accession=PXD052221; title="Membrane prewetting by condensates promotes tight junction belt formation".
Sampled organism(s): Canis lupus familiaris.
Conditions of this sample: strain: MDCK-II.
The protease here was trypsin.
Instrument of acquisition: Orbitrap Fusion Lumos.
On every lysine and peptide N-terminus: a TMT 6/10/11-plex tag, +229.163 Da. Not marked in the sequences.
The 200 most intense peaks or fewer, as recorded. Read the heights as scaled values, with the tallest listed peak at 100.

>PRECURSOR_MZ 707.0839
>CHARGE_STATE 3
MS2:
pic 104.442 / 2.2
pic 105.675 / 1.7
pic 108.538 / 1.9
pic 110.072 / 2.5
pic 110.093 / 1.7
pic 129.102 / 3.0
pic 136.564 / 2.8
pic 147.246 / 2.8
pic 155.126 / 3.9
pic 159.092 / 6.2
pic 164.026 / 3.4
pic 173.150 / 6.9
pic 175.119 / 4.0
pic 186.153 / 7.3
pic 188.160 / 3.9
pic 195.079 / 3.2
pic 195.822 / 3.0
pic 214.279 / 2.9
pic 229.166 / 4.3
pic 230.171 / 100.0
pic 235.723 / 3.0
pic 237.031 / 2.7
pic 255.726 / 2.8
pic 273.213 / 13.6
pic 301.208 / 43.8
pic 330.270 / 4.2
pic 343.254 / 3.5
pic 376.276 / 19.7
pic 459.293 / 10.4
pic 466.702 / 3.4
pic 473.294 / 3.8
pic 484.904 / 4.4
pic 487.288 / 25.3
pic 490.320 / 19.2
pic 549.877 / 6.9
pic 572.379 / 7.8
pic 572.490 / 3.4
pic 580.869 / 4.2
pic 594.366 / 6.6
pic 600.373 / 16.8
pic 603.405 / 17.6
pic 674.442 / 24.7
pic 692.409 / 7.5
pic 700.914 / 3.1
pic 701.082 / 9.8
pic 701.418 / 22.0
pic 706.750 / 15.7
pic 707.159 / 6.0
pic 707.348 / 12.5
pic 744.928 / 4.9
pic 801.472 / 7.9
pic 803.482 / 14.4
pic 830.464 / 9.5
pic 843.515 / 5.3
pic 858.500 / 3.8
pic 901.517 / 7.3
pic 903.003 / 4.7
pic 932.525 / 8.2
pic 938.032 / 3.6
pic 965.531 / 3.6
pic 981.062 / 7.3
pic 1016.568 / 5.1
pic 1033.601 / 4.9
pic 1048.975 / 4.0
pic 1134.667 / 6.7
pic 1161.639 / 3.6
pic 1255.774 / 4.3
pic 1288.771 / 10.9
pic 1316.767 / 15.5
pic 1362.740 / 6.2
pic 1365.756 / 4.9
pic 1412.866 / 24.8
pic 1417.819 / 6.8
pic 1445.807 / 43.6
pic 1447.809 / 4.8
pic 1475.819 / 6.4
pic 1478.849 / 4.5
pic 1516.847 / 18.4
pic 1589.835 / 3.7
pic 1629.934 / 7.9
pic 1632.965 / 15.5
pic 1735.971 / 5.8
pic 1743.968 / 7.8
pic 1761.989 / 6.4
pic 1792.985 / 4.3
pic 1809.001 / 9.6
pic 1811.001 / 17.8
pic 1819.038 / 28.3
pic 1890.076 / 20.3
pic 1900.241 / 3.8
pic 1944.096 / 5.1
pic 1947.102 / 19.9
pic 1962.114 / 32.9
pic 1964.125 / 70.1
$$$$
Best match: AWLTEKEEALNK
Confidence: secure, 99%
Molecular formula: C88[13C]12H162N19[15N]3O27
Precursor error: +0.2 ppm
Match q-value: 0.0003
Measured neutral mass: 2118.230 Da
Order taken from the database: none
Peak annotations: 230.171 is cleaved tag, 301.208 is b_1, 1445.807 is b_8, 1819.038 is y_11, 487.288 is b_2, 674.442 is y_4, 701.418 is b_4, 376.276 is y_1, 490.320 is y_2, 1516.847 is b_9, 603.405 is y_3, 600.373 is b_3, 1632.965 is y_10, 1316.767 is b_7, 803.482 is y_5, 273.213 is a_1, 1288.771 is a_7, 459.293 is a_2, 701.082 is prec-18(3+), 830.464 is b_5, 932.525 is y_6, 1629.934 is b_10, 1743.968 is b_11, 572.379 is a_3, 901.517 is y_11-17(2+), 1417.819 is a_8, 594.366 is b_6(2+), 159.092 is immonium W, 473.294 is y_2-17, 700.914 is y_8-18(2+)